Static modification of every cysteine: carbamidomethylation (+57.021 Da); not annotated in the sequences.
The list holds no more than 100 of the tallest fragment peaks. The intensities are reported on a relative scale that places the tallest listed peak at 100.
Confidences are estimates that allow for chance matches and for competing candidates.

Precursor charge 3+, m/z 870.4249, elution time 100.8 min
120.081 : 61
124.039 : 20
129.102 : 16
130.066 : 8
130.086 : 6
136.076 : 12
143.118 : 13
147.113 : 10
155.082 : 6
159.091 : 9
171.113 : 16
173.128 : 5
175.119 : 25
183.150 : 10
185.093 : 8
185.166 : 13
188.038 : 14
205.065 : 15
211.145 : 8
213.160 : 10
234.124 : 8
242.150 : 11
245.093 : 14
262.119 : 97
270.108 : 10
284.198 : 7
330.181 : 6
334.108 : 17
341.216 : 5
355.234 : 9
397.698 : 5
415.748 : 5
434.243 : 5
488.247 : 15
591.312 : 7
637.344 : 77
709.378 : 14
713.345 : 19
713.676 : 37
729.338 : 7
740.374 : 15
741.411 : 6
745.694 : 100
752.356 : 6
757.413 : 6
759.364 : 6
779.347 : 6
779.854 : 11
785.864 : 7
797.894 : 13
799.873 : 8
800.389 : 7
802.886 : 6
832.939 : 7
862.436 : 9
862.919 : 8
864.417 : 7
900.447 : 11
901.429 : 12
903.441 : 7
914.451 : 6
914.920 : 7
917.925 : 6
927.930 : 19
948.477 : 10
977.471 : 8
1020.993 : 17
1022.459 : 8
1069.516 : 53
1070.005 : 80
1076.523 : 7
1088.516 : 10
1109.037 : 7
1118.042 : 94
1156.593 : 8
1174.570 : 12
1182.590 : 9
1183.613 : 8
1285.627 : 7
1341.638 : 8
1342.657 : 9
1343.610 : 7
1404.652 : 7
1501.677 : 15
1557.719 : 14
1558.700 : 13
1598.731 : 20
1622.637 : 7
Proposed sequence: FNLPPSVMEHFETATRDPAFFR (confidence 0.90)
Calculated monoisotopic mass: 2608.2533 Da
Cleavages seen: 10 of 21
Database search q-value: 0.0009
Observed mass: 2608.253 Da
Peak labels:
- y1, 175.119
- y5, 637.344
- y10 2+, 591.312
- y13 2+, 797.894
- y15 2+, 927.930
- y16 2+, 977.471
- y17 2+, 1020.993
- y18 2+, 1069.516
- y19 2+, 1118.042
- y19 3+, 745.694
- y20 2+, 1174.570
- b2, 262.119
- y19-H2O 2+, 1109.037
- b2-NH3, 245.093
- a2, 234.124
- parent-H2O 3+, 864.417
- imm F, 120.081

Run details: The protein sample was treated with trypsin for digestion. Instrument = Q Exactive HF.